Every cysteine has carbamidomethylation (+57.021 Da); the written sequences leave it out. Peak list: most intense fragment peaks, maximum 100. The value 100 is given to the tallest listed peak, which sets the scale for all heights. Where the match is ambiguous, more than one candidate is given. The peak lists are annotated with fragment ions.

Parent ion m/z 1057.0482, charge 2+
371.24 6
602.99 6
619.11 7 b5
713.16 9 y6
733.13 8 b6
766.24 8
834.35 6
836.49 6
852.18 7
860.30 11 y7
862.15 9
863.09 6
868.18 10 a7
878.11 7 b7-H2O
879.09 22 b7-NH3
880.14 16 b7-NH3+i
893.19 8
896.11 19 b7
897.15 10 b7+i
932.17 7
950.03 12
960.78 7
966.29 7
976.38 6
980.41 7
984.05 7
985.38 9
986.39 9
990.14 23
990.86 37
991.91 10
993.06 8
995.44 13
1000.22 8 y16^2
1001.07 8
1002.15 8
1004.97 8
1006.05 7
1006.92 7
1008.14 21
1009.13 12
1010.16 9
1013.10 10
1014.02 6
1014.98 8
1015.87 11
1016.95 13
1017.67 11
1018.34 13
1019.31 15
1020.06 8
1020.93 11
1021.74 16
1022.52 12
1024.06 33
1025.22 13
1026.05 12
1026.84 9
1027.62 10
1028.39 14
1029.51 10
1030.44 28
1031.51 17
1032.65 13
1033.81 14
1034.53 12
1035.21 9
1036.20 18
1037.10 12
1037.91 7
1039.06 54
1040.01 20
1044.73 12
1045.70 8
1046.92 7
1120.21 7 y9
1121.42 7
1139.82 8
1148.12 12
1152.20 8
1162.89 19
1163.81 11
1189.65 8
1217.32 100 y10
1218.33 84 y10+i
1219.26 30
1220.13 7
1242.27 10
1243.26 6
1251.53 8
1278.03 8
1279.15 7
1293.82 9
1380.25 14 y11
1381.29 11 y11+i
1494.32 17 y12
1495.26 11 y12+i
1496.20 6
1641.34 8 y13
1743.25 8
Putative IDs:
  LPNFFNYPPYFTLQPVR: 99%
Modified residues: none; Elemental formula: C105H145N23O24; Precursor mass error: -0.7 ppm; Bonds covered: 8 of 16; Measured neutral mass: 2112.082 Da; Stretches of unproven order: P2-F4, P9-Y10, T12-R17

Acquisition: Protease for the digest: trypsin. Note that fragmentation was by CID. Low-resolution MS/MS; allow 0.5 m/z on fragment masses.